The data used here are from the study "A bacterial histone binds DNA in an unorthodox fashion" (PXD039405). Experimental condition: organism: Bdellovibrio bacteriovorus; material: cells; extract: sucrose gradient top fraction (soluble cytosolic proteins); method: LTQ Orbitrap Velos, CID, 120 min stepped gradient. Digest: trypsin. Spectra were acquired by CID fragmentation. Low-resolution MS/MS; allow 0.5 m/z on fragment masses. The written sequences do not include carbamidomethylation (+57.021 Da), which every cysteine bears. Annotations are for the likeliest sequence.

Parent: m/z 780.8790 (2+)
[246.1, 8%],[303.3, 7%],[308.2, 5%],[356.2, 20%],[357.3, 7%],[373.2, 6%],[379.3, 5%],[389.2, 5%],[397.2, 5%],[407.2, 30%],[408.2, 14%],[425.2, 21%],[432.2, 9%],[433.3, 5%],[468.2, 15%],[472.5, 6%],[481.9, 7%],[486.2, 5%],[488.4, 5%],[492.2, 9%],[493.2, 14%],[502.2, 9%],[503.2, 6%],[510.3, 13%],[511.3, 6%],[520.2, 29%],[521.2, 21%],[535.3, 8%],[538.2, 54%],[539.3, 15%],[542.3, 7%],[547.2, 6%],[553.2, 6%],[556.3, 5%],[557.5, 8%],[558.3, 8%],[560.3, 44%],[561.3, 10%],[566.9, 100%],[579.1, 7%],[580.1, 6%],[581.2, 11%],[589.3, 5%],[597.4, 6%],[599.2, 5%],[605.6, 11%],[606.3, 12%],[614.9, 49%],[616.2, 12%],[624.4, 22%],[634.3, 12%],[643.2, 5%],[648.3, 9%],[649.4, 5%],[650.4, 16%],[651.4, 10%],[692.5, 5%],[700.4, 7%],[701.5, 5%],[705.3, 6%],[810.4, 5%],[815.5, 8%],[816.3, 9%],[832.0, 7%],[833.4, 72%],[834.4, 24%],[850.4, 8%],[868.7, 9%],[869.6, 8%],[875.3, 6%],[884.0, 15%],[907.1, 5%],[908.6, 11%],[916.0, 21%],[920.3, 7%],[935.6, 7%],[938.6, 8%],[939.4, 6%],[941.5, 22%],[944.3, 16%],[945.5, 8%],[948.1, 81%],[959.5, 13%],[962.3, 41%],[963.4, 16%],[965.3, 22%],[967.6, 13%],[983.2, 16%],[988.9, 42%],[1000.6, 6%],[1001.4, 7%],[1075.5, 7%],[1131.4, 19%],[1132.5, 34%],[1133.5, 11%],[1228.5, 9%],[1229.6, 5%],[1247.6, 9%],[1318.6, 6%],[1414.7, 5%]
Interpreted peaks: 303.3 (y2+) | 432.2 (y3+) | 468.2 (b5-H2O+) | 481.9 (y8++) | 486.2 (b5+) | 538.2 (y9++) | 542.3 (y4-H2O+) | 560.3 (y4+) | 561.3 (y4+ 13C) | 566.9 (y10++) | 581.2 (b6-H2O+) | 599.2 (b6+) | 624.4 (y11++) | 700.4 (a7+) | 815.5 (y7-H2O+) | 816.3 (y7-NH3+) | 833.4 (y7+) | 834.4 (y7+ 13C) | 962.3 (y8+) | 963.4 (y8+ 13C) | 1001.4 (b10+) | 1075.5 (y9+) | 1132.5 (y10+) | 1133.5 (y10+ 13C) | 1247.6 (y11+) | 1318.6 (y12+)
Match: ELADGLEGTDQERK, firm, 99%
Mass error: +0.5 ppm | Intensity explained: 38% | Cleavages seen: 9 of 13 | Measured neutral mass: 1559.743 Da | Order not shown by the fragments: E1-L2, G8-D10, R13-K14